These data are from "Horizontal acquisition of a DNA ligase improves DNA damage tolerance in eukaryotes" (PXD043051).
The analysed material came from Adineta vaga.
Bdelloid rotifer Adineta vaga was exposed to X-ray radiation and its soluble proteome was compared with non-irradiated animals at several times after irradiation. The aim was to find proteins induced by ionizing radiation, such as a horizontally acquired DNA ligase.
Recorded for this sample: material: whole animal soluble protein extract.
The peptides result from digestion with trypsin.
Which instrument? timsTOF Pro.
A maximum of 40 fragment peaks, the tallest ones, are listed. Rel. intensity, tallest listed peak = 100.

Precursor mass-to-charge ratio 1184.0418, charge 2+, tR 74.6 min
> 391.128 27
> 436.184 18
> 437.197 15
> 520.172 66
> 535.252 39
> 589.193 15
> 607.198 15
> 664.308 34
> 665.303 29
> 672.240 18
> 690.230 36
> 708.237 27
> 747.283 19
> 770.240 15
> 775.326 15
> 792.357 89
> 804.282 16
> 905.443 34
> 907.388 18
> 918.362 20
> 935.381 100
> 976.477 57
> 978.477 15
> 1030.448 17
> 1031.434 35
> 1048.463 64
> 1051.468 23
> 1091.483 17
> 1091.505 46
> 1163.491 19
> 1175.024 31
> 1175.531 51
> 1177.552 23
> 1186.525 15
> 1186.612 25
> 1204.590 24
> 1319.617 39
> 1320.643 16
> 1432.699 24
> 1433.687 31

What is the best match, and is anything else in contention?
TC[Carbamidomethyl]EESTNIIDLDAIQEVC[Carbamidomethyl]EK (confident, 99%)

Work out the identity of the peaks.
391.128 = b3, 436.184 = y3, 520.172 = b4, 535.252 = y4, 589.193 = b5-18, 607.198 = b5, 775.326 = y6-17, 792.357 = y6, 804.282 = b7-18, 905.443 = y7, 907.388 = a8, 935.381 = b8, 976.477 = y8, 1030.448 = b9-18, 1031.434 = b9-17, 1048.463 = b9, 1091.505 = y9, 1163.491 = b10, 1175.531 = precursor-17^2, 1204.590 = y10, 1319.617 = y11, 1432.699 = y12

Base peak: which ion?
m/z 935.381: b8, the first 8 residues (TCEESTNI), charge 1+.

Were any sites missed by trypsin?
Zero missed sites.

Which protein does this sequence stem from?
non-specific serine/threonine protein kinase (EDS130_LOCUS28378, A0A815AK55, Adineta ricciae), residues 300 to 319; number of other genes with the same peptide: 4.